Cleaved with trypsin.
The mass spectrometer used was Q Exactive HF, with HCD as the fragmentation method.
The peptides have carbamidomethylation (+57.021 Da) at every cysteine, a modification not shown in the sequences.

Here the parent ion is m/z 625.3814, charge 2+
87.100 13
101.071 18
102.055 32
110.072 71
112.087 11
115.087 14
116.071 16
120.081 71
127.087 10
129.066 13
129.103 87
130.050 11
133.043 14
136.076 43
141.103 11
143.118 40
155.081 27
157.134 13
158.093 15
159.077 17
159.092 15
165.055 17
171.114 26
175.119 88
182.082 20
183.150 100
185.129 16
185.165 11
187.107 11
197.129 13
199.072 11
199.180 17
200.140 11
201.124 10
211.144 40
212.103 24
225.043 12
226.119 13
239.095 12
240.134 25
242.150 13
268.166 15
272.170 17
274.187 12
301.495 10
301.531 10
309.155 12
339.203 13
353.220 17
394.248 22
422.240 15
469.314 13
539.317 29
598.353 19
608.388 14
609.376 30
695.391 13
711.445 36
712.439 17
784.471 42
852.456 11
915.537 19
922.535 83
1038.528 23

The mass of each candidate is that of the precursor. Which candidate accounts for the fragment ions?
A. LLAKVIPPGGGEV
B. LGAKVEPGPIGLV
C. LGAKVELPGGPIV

Option: C; peptide: LGAKVELPGGPIV. Matched b and y ions: 0 for A, 4 for B and 7 for C.

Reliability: 0.99
Matched peaks:
102.055 → immonium E
143.118 → a2
171.114 → b2
242.150 → b3
353.220 → b4-NH3
469.314 → b5
539.317 → y6
598.353 → b6
711.445 → b7
922.535 → b10